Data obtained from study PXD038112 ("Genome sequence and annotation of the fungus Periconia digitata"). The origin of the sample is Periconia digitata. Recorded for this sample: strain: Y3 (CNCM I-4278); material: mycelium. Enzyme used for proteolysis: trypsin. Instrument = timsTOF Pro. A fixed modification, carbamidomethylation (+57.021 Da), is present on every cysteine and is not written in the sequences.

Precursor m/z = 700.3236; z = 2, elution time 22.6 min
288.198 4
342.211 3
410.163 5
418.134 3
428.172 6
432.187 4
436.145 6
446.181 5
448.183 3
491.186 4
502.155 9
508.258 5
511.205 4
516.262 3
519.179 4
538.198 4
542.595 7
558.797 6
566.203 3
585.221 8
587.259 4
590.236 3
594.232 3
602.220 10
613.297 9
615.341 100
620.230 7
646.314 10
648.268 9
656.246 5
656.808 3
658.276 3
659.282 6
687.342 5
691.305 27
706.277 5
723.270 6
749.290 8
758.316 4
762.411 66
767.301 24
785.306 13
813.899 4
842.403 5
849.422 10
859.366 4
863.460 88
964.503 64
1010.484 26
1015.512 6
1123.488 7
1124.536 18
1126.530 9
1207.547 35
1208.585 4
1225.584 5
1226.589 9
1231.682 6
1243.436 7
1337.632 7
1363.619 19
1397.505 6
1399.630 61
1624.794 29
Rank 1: SSTCTTFPTELR
P(correct): 99%
Other contenders: -
Chemical formula: C58H94N16O22S
Calculated mass: 1398.6449 Da
Precursor error: -8.8 ppm
Cleavages seen: 8 of 11
Source protein: Uncharacterized protein (PDIGIT_LOCUS13086, A0A9W4XYL3)
Location: 74-85
Taxon: Periconia digitata
Measured neutral mass: 1398.633 Da
Ion assignments:
615.341: y_5
863.460: y_7
762.411: y_6
964.503: y_8
1207.547: y_10-H2O
767.301: b_7-H2O
1124.536: y_9
785.306: b_7
613.297: y_10^2
620.230: b_6-H2O
436.145: b_4
1225.584: y_10
288.198: y_2
519.179: b_5-H2O
418.134: b_4-H2O
656.808: y_11^2